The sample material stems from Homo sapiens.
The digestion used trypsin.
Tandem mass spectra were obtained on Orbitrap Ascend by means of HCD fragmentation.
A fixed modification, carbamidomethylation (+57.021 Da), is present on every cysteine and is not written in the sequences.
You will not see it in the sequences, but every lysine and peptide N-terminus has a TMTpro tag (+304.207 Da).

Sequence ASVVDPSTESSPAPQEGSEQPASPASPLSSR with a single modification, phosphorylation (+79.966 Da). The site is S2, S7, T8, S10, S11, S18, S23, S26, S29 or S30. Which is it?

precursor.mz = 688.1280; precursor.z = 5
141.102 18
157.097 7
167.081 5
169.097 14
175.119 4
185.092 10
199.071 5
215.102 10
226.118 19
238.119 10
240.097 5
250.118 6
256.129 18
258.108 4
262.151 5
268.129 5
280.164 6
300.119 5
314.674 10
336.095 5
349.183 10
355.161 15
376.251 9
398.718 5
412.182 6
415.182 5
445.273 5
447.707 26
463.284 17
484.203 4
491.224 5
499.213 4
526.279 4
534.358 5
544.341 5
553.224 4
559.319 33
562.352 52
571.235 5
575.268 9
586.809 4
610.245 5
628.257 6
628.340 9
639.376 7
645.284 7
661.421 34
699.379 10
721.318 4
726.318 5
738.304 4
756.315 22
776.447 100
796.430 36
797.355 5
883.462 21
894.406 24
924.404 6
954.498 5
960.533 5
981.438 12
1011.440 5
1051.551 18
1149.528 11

Localized to S26: ASVVDPSTESSPAPQEGSEQPASPAS(+79.97)PLSSR. Localization to S26 is in line with y8^2 at 447.707, y6 at 726.318 and y8 at 894.406; localization to S23 is not. The fragment evidence, y5^2 at 280.164, y3 at 349.183 and y5 at 559.319, agrees with S26 but not with S29. The ion evidence from y5^2 at 280.164, y3 at 349.183 and y5 at 559.319 matches a modified S26 and not a modification on S30.

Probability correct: 0.99
Peak labels: internal-PA-CO 141.10; internal-PS-CO 157.10; internal-PS-H2O 167.08; internal-PA 169.10; y1 175.12; internal-PS 185.09; internal-VD 215.10; internal-PQ 226.12; internal-SPA-H2O 238.12; internal-QE-H2O 240.10; internal-SPA 256.13; internal-QE 258.11; y2 262.15; y5^2 280.16; internal-DPS 300.12; y6-H3PO4^2 314.67; internal-PAS(+79.97) 336.10; y3 349.18; internal-PQE 355.16; b1 376.25; y8-H3PO4^2 398.72; internal-PQEG 412.18; internal-PSTE 415.18; b2-H2O 445.27; y8^2 447.71; b2 463.28; y9^2 491.22; internal-PQEGS 499.21; y11-H3PO4^2 526.28; a3 534.36; b3-H2O 544.34; y5 559.32; b3 562.35; y11^2 575.27; internal-PQEGSE 628.26; y6-H3PO4 628.34; b4 661.42; y7-H3PO4 699.38; y6 726.32; b5 776.45; y8-H3PO4 796.43; y7 797.36; y9-H3PO4 883.46; y8 894.41; y10-H3PO4 954.50; b7 960.53; y9 981.44; y11-H3PO4 1051.55; y11 1149.53